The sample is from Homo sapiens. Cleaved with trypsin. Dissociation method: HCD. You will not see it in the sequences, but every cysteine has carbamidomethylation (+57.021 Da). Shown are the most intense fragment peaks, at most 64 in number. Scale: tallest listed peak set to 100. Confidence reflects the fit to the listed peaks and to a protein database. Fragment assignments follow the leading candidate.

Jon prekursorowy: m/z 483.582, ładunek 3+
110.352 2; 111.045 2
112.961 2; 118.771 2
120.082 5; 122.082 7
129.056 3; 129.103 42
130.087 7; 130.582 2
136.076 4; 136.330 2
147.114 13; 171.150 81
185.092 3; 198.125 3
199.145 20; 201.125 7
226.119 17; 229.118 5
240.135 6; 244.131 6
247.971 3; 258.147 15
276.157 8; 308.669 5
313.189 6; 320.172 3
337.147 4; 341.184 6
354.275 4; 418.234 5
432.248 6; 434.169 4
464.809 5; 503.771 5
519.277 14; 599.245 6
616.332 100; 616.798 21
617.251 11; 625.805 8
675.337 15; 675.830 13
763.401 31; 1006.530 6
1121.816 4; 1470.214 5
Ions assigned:
m/z 147.114: y_1
m/z 276.157: y_2
m/z 432.248: y_4
m/z 519.277: y_5
m/z 616.332: y_6
m/z 308.669: y_6(2+)
m/z 763.401: y_7
m/z 1006.530: y_9
m/z 503.771: y_9(2+)
m/z 625.805: y_11(2+)
m/z 675.337: y_12(2+)
m/z 199.145: b_2
m/z 129.103: y_1-18
m/z 130.087: y_1-17
m/z 258.147: y_2-18
m/z 616.798: y_11-18(2+)
m/z 171.150: a_2
m/z 185.092: internal-PS
m/z 201.125: internal-VE-28
m/z 229.118: internal-VE
m/z 244.131: internal-DK
m/z 341.184: internal-PSGV
m/z 120.082: imm. F
Putative peptide: VVEN(deam)DKFPSGVEK, confident, 99%
Organism: Homo sapiens